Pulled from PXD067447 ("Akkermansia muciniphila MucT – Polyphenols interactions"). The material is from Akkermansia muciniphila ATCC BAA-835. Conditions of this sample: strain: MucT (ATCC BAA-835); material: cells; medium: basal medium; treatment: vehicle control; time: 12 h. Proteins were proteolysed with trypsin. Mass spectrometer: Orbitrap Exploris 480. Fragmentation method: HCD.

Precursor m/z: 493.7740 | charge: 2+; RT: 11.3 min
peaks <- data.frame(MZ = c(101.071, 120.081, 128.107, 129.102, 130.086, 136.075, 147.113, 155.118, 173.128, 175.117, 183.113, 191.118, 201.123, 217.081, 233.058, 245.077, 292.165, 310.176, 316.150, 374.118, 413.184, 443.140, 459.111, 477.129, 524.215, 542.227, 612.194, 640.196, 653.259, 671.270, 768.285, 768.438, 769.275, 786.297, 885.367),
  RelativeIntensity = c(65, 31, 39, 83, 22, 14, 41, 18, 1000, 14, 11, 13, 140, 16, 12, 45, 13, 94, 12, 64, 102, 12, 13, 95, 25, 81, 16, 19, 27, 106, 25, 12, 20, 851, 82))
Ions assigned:
147.113  y1
768.438  y6
129.102  y1-H2O
130.086  y1-NH3
191.118  a2
120.081  immonium F
ID: FANLEKHK
Posterior probability: 50%
Precursor neutral mass: 985.533 Da